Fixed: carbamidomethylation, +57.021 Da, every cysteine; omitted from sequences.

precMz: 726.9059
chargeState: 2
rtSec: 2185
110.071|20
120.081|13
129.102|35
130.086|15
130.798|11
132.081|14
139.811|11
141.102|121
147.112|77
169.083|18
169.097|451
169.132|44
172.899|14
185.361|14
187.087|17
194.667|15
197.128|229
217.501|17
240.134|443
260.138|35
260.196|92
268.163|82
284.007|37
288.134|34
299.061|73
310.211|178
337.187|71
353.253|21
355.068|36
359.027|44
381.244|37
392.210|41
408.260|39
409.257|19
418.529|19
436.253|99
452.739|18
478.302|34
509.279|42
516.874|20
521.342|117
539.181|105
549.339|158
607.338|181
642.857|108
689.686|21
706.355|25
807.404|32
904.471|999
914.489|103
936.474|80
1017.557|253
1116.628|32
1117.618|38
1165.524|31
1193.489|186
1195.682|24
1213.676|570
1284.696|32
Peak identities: 147.11 is y1; 392.21 is y4; 904.47 is y9; 452.74 is y9 2+; 1017.56 is y10; 509.28 is y10 2+; 1116.63 is y11; 1213.68 is y12; 607.34 is y12 2+; 1284.70 is y13; 642.86 is y13 2+; 169.10 is b2; 240.13 is b3; 337.19 is b4; 436.25 is b5; 549.34 is b6; 129.10 is y1-H2O; 130.09 is y1-NH3; 1195.68 is y12-H2O; 141.10 is a2; 408.26 is a5; 521.34 is a6; 169.13 is internal PV-CO; 197.13 is internal PV; 268.16 is internal APV; 310.21 is internal PVL
Candidate sequences:
1) PAAPVLPTNTVSSAK | firm
Elemental formula: C64H109N17O21; Monoisotopic mass: 1451.7984 Da; Precursor error: -0.8 ppm; Protein match: Myocardin-related transcription factor B (MRTFB, Q9ULH7); Protein positions: 245-259; Residues whose order the peaks leave open: P1-A2, P7-V11, S12-A14

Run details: In terms of species, the sample is from Homo sapiens. The protease used was trypsin. Fragmentation = HCD.